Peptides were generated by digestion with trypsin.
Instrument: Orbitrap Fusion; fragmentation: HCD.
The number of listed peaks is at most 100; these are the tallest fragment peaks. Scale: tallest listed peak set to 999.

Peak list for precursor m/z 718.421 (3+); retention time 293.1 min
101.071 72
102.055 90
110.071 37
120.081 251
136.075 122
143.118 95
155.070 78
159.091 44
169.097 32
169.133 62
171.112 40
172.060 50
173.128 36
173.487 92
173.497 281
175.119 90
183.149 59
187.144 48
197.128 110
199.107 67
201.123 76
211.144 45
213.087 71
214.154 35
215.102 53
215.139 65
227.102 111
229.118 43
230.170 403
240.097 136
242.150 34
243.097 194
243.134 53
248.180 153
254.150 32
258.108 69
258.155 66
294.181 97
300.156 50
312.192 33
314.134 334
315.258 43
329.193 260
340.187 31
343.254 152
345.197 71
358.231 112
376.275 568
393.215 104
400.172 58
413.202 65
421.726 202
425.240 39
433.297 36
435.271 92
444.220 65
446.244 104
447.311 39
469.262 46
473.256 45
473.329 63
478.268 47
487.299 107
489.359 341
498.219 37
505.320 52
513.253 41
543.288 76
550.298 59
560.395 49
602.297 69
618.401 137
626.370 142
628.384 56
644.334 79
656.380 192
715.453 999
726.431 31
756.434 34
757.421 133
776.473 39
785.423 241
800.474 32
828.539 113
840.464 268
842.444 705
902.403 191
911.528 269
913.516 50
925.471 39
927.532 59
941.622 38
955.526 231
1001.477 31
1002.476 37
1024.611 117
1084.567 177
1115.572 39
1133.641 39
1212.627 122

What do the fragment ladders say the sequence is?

Precursor record: m/z 718.421 | charge 3+ | neutral mass 2152.241 Da.

y-ion series, C-terminus onward, starting at 19.018 (water plus a proton):
y1 376.275: +357.257 = K(+229.16)
y2 489.359: +113.084 = L/I
y3 618.401: +129.042 = E
y4 715.453: +97.052 = P
y5 828.539: +113.086 = L/I
y6 941.622: +113.083 = L/I
Taking the last y ion from MH+ leaves 1211.63 = a gap of unknown composition

b ladder (N-terminus first), start = proton (1.007):
b1 345.197: +344.190 = D with the terminal +229.16
b2 446.244: +101.047 = T
b4 656.380: +210.136 = a gap consistent with L/I + P
b5 785.423: +129.043 = E
b6 842.444: +57.021 = G
b7 955.526: +113.082 = L/I
b8 1084.567: +129.041 = E
b9 1212.627: +128.060 = Q

The steps fix (tmt)-DT[210.136]EGLEQLLPELK(tmt), where a mass stands for residues that they leave open. Read L as L or I.

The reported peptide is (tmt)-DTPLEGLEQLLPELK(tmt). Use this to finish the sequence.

PL accounts for the 210.136 gap (calc. 210.137).
The whole peptide comes to 2152.240 Da, against 2152.241 measured.

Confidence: confident
Matched peaks:
376.275: y1
489.359: y2
618.401: y3
715.453: y4
358.231: y4^2
828.539: y5
941.622: y6
345.197: b1
446.244: b2
656.380: b4
785.423: b5
842.444: b6
955.526: b7
1084.567: b8
1212.627: b9
628.384: a4
927.532: a7
294.181: int(TPL-18)
300.156: int(LEG)
312.192: int(TPL)
340.187: int(PLE)
101.071: imm Q
102.055: imm E
230.170: whole tag